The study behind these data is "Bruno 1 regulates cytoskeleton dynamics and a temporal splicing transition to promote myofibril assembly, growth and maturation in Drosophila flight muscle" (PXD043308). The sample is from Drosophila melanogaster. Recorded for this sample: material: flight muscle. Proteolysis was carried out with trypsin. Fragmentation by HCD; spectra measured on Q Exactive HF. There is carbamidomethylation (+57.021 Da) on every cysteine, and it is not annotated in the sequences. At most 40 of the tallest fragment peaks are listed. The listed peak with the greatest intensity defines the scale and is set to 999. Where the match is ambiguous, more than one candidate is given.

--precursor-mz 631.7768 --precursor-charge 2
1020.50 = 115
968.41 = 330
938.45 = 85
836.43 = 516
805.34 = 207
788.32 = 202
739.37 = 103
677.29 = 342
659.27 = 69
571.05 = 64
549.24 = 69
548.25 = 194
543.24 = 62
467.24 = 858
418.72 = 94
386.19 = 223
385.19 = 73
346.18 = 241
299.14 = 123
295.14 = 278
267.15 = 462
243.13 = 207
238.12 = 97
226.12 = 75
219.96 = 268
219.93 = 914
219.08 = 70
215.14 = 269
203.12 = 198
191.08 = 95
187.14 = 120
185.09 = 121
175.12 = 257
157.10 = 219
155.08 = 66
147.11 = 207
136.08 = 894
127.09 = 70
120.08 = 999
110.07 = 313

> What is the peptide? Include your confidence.
FFYQESDGGGR (high)

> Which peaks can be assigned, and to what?
120.08 imm F
136.08 imm Y
175.12 y1
267.15 a2
295.14 b2
346.18 y4
548.25 y6
549.24 y10-H2O²⁺
659.27 y7-H2O
677.29 y7
788.32 y8-NH3
805.34 y8
968.41 y9

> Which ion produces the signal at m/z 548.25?
m/z 548.25 is y6: the last 6 residues (SDGGGR), charge 1+.

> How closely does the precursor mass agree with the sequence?
The theoretical value, m/z 631.7755, yields a relative error of +2.1 ppm.